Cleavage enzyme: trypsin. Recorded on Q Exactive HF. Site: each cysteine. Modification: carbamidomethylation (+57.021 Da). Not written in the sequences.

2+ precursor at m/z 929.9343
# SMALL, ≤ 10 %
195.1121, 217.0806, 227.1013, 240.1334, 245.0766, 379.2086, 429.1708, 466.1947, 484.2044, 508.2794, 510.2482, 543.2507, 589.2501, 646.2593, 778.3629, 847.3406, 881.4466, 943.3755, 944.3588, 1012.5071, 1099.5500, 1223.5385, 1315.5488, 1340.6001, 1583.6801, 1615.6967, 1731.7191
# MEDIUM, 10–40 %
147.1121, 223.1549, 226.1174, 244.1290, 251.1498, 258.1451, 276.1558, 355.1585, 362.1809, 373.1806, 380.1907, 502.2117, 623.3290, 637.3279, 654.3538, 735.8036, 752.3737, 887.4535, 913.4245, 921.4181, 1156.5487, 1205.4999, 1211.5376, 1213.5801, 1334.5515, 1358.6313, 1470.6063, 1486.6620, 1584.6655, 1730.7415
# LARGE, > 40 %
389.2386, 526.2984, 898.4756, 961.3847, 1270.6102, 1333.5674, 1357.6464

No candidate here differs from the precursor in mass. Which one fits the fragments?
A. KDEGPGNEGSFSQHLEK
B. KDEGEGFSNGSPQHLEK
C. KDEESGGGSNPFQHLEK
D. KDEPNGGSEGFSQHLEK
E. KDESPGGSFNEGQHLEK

The answer is C.

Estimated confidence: confident
Matched peaks:
y1: 147.1121
y2: 276.1558
y3: 389.2386
y4: 526.2984
y5: 654.3538
y7: 898.4756
y8: 1012.5071
y9: 1099.5500
y11: 1213.5801
y12: 1270.6102
y13: 1357.6464
y16: 1730.7415
b2: 244.1290
b4: 502.2117
b5: 589.2501
b6: 646.2593
b9: 847.3406
b10: 961.3847
b12: 1205.4999
b13: 1333.5674
b14: 1470.6063
b14²⁺: 735.8036
b15: 1583.6801
y2-H2O: 258.1451
y4-H2O: 508.2794
y5-NH3: 637.3279
y7-NH3: 881.4466
y13-NH3: 1340.6001
b2-H2O: 226.1174
b2-NH3: 227.1013
b3-H2O: 355.1585
b4-H2O: 484.2044
b10-H2O: 943.3755
b10-NH3: 944.3588
b13-H2O: 1315.5488
p-NH3²⁺: 921.4181
internal ES: 217.0806
internal HL-CO: 223.1549
internal DE: 245.0766
internal HL: 251.1498
internal HLE-H2O: 362.1809
internal QHL: 379.2086
internal HLE: 380.1907
internal PFQHL: 623.3290
internal PFQHLE: 752.3737